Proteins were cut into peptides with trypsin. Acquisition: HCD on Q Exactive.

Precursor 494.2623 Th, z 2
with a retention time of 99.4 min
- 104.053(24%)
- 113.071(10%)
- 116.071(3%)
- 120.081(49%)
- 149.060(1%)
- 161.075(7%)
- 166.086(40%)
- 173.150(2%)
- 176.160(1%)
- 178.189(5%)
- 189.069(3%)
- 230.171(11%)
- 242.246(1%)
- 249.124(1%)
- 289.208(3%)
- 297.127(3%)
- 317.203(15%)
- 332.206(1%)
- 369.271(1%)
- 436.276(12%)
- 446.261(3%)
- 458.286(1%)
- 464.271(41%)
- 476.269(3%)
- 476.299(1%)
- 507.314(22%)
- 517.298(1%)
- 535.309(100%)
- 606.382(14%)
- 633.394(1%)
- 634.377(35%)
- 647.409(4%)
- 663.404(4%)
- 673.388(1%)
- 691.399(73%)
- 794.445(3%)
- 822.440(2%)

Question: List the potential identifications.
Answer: [+229.1629]-SFAVGMF
Match probability: 0.99

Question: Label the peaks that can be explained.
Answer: y1 166.086 | y2 297.127 | b1 317.203 | b2 464.271 | b3 535.309 | b4 634.377 | b5 691.399 | b6 822.440 | b2-H2O 446.261 | b3-H2O 517.298 | b5-H2O 673.388 | a1 289.208 | a2 436.276 | a3 507.314 | a4 606.382 | a5 663.404 | a6 794.445 | internal GM-CO 161.075 | internal GM 189.069 | Imm-M 104.053 | Imm-F 120.081 | tag ion 230.171

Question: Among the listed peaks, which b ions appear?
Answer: b1, b2, b3, b4, b5 and b6.